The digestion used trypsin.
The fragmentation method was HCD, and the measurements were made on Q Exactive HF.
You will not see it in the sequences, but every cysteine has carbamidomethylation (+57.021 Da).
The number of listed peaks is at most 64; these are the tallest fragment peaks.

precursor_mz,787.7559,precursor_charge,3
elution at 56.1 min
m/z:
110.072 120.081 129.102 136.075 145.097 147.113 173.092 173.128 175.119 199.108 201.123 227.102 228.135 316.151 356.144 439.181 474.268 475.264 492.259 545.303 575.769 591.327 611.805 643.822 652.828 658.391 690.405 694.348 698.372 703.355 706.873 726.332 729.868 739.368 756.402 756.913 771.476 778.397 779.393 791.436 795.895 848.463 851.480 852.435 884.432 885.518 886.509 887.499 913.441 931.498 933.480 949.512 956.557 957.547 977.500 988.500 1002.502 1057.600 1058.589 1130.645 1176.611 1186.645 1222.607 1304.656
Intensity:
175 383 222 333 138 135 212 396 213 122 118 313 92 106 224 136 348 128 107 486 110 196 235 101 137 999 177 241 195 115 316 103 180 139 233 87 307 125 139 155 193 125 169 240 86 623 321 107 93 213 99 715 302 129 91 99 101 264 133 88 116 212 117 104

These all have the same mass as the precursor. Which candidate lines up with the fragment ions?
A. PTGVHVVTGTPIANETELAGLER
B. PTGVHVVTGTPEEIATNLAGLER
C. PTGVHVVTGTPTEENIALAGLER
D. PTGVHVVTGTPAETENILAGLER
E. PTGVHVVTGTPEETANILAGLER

Result: E, PTGVHVVTGTPEETANILAGLER.

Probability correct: 99%
Annotated peaks: 658.391 is y(6), 949.512 is b(10), 885.518 is y(8), 545.303 is y(5), 173.128 is internal VT-CO, 474.268 is y(4), 706.873 is y(13)++, 227.102 is internal PE, 771.476 is y(7), 956.557 is y(9), 1057.600 is y(10), 694.348 is b(14)-H2O++, 852.435 is b(17)++, 356.144 is internal PEE, 175.119 is y(1), 931.498 is b(10)-H2O, 173.092 is internal TA, 1186.645 is y(11), 591.327 is b(6), 698.372 is y(13)-NH3++, 795.895 is b(16)++, 729.868 is b(15)-H2O++, 690.405 is b(7), 110.072 is imm(H), 791.436 is b(8), 145.097 is internal TA-CO, 652.828 is b(13)++, 475.264 is b(10)++, 848.463 is b(9), 199.108 is b(2), 201.123 is internal VT, 703.355 is b(14)++, 492.259 is b(5), 1304.656 is b(13), 643.822 is b(13)-H2O++, 228.135 is a(3)